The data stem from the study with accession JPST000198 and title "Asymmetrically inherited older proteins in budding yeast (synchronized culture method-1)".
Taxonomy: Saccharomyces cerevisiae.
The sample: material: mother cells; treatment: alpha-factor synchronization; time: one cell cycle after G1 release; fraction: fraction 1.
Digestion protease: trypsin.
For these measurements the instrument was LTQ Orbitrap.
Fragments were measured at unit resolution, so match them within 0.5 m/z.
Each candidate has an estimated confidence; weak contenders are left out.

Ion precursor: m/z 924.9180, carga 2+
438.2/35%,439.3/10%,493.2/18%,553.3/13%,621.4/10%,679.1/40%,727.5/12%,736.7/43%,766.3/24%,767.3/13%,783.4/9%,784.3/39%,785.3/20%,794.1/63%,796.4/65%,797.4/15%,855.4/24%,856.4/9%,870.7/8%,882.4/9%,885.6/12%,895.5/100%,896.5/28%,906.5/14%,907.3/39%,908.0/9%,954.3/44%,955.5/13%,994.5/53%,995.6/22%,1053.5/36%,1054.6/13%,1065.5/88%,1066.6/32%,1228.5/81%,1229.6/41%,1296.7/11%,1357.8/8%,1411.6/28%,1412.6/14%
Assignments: y8 = 895.5; y10 = 1065.5; y11 = 1228.5; y7 = 796.4; y14(2+) = 794.1; y9 = 994.5; b8 = 954.3; y13(2+) = 736.7; y11 iso1 = 1229.6; y12(2+) = 679.1; b6 = 784.3; b9 = 1053.5; y4 = 438.2; y10 iso1 = 1066.6; b12 = 1411.6; y8 iso1 = 896.5; b6-H2O = 766.3; b7 = 855.4; y9 iso1 = 995.6; b6 iso1 = 785.3; b4 = 493.2; y7 iso1 = 797.4; b12 iso1 = 1412.6; b9 iso1 = 1054.6; y5 = 553.3; y13-H2O(2+) = 727.5; b11 = 1296.7; b5 = 621.4; y4 iso1 = 439.3; b7 iso1 = 856.4
Candidates, best first:
1) FDDDKYAVVNEDGSFK (99%)
Modifications: none
Monoisotopic mass: 1847.8214 Da
Precursor error: +0.0 ppm
Intensity explained: 88%
Bonds covered: 10 of 15
Source protein: Cell wall protein CWP1 (CWP1, P28319)
Order not fixed by the main ion series: F1-D2, N10-E11, G13-K16